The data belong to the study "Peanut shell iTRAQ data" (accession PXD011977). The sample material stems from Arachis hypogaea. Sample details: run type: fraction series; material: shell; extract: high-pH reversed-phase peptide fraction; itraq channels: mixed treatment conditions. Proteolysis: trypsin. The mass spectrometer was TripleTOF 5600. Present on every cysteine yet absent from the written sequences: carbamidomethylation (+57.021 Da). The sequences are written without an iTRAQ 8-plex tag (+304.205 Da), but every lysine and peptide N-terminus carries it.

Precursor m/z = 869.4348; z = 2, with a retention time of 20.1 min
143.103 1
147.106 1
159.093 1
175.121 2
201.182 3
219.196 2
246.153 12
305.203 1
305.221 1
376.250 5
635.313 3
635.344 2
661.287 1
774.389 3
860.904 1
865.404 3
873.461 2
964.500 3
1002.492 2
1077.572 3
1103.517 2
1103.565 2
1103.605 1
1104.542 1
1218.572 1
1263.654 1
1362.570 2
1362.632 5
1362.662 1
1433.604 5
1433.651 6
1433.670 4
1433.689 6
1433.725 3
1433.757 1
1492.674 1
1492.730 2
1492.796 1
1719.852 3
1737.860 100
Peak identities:
- imm W, 159.093
- y1, 175.121
- y2, 246.153
- b1, 376.250
- y6, 774.389
- b6, 865.404
- y7, 873.461
- b7, 964.500
- y8, 1002.492
- b8, 1077.572
- y9, 1103.565
- y10, 1218.572
- b9, 1263.654
- y12, 1362.632
- b11, 1492.730
Candidates:
1) AGSDTEVLWNDAR, probability 99%
Error: -4.9 ppm
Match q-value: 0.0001
Neutral mass: 1736.855 Da